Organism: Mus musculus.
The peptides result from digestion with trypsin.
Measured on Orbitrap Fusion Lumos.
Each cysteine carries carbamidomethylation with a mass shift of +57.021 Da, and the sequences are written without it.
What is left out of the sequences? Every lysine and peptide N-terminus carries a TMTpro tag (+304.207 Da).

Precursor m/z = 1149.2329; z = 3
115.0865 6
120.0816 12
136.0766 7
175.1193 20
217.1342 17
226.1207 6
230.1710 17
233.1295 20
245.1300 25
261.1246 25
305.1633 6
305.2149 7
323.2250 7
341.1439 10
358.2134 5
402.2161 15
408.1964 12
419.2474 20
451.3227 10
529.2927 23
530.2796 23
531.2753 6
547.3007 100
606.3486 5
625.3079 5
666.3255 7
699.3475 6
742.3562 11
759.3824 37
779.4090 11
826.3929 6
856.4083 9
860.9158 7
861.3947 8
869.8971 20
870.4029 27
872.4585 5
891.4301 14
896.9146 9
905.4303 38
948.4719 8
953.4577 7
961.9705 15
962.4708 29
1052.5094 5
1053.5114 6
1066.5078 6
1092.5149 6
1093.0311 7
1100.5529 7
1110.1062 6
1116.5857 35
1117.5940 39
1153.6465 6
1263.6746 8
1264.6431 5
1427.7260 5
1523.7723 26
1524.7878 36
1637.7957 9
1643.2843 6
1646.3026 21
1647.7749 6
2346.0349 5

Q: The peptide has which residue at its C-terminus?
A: R (arginine).

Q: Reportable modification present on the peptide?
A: Negative.

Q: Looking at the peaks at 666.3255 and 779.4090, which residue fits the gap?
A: The residue mass of leucine or isoleucine (L/I) is 113.0841, which matches the gap of 113.0835.

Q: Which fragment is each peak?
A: 175.1193 is y1 +R | 419.2474 is y3 +PF | 547.3007 is y4 +Q | 759.3824 is y6 +PD | 872.4585 is y7 +I | 1116.5857 is y9 +PF | 1263.6746 is y10 +F | 1523.7723 is y12 +PY | 666.3255 is b3 +NSC | 779.4090 is b4 +I | 1052.5094 is b7 +SGE | 826.3929 is b12++ | 869.8971 is b13++ +S | 905.4303 is b14++ +A | 961.9705 is b15++ +I | 305.1633 is y2-NH3 | 402.2161 is y3-NH3 | 529.2927 is y4-H2O | 530.2796 is y4-NH3 | 742.3562 is y6-NH3 | 860.9158 is b13-H2O++ | 861.3947 is b13-NH3++ | 896.9146 is b14-NH3++ | 953.4577 is b15-NH3++ | 217.1342 is FP-CO internal | 226.1207 is QP internal | 233.1295 is PY-CO internal | 245.1300 is FP internal | 261.1246 is PY internal | 358.2134 is PFI internal | 408.1964 is PYF internal | 120.0816 is Imm-F | 136.0766 is Imm-Y | 305.2149 is cleaved tag | 870.4029 is b13++ iso1 | 962.4708 is b15++ iso1 | 1053.5114 is b7 iso1 | 1117.5940 is y9 iso1 | 1524.7878 is y12 iso1

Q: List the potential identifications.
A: NSCISGERGEEQSAIPYFPFIPDQPFR, 99%

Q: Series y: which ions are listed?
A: y1, y3, y4, y6, y7, y9, y10 and y12.

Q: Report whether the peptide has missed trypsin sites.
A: After R8; 1 in total.

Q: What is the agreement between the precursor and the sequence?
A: Calculation gives m/z 1149.2317, hence an error of +1.0 ppm.